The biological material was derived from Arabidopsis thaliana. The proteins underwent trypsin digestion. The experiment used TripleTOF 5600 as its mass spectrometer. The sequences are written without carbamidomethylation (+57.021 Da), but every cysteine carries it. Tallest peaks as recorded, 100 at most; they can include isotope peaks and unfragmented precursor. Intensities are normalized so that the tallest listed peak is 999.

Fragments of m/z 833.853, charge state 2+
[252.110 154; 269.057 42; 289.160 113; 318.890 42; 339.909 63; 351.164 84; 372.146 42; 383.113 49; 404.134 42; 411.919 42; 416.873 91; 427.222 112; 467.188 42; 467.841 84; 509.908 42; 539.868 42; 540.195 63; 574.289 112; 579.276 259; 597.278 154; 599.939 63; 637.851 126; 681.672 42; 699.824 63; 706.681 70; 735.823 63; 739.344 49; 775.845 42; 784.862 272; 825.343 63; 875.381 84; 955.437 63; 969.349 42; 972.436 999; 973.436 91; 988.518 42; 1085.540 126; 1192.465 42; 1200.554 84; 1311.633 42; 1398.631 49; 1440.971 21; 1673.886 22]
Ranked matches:
1) S[Phospho]TPTDLPGEDVADNR, 55%
2) ST[Phospho]PTDLPGEDVADNR, 45%
The doubt is over which residue is modified.
From protein: NADP-dependent malic enzyme 2 (NADP-ME2, Q9LYG3) | Residues: 3-17
Fragment ions under the best match: y2 289.160, y5 574.289, y8 875.381, y9 972.436, y10 1085.540, y11 1200.554, y13 1398.631, y13(2+) 699.824, b2 269.057, b11 1192.465, b6-H3PO4 597.278, precursor-H3PO4(2+) 784.862, precursor-NH3(2+) 825.343, y9+i 973.436